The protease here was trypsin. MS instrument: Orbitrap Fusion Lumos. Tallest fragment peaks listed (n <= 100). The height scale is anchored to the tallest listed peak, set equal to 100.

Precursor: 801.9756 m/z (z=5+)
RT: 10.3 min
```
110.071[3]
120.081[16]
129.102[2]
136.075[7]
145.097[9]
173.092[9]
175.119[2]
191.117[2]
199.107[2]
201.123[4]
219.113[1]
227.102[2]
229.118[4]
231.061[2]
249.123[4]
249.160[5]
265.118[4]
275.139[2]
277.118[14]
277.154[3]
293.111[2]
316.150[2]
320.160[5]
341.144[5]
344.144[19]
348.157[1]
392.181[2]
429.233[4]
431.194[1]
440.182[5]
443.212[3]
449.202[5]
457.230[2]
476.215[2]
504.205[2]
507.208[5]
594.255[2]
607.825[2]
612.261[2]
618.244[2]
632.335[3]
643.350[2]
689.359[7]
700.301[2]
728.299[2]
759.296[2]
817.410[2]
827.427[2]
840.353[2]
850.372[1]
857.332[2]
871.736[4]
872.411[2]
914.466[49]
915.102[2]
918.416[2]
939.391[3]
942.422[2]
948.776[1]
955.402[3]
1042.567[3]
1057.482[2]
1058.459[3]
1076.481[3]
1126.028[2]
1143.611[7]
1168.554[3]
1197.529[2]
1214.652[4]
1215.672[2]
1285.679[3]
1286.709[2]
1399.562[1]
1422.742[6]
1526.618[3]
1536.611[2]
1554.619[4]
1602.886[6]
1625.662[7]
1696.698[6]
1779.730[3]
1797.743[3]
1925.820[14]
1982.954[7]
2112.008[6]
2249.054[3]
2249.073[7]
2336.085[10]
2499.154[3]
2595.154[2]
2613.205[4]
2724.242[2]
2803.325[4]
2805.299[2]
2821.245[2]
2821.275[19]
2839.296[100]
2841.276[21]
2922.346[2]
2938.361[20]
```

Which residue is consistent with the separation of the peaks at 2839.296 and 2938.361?
A gap of 99.065 fits valine (V), residue mass 99.068.

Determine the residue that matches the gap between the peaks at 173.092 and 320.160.
A gap of 147.068 fits phenylalanine (F), residue mass 147.068.

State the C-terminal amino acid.
The residue is arginine (R).

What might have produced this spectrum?
TAFEYLDDIVPENYSHENSQGSSHAATKPQGPATSTR - 99%

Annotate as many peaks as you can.
| m/z | ion |
|---|---|
| 175.12 | y1 +R |
| 632.34 | y6 |
| 689.36 | y7 +G |
| 817.41 | y8 +Q |
| 914.47 | y9 +P |
| 1042.57 | y10 +K |
| 1143.61 | y11 +T |
| 1214.65 | y12 +A |
| 607.83 | y12(2+) |
| 1285.68 | y13 +A |
| 643.35 | y13(2+) |
| 429.23 | y13(3+) |
| 1422.74 | y14 +H |
| 827.43 | y17(2+) +GSS |
| 1982.95 | y20 +NSQ |
| 2112.01 | y21 +E |
| 2249.07 | y22 +H |
| 2336.09 | y23 +S |
| 1168.55 | y23(2+) |
| 2499.15 | y24 +Y |
| 2613.21 | y25 +N |
| 871.74 | y25(3+) |
| 2839.30 | y27 +PE |
| 2938.36 | y28 +V |
| 173.09 | b2 +TA |
| 320.16 | b3 +F |
| 449.20 | b4 +E |
| 612.26 | b5 +Y |
| 955.40 | b8 +LDD |
| 2595.15 | y25-H2O |
| 2724.24 | y26-H2O |
| 2821.28 | y27-H2O |
| 431.19 | b4-H2O |
| 594.26 | b5-H2O |
| 145.10 | a2 |
| 191.12 | int AF-CO |
| 199.11 | int PE-CO |
| 201.12 | int LD-CO |
| 219.11 | int AF |
| 227.10 | int PE |
| 229.12 | int LD |
| 231.06 | int DD |
| 249.12 | int FE-CO |
| 249.16 | int YL-CO |
| 265.12 | int EY-CO |
| 277.12 | int FE |
| 277.15 | int YL |
| 293.11 | int EY |
| 341.14 | int PEN |
| 344.14 | int LDD |
| 348.16 | int AFE |
| 392.18 | int YLD |
| 440.18 | int FEY |
| 443.21 | int DDIV |
| 457.23 | int LDDI |
| 504.21 | int PENY |
| 507.21 | int YLDD |
| 728.30 | int PENYSH |
| 110.07 | H immonium |
| 120.08 | F immonium |
| 136.08 | Y immonium |

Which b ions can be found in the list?
b2, b3, b4, b5 and b8.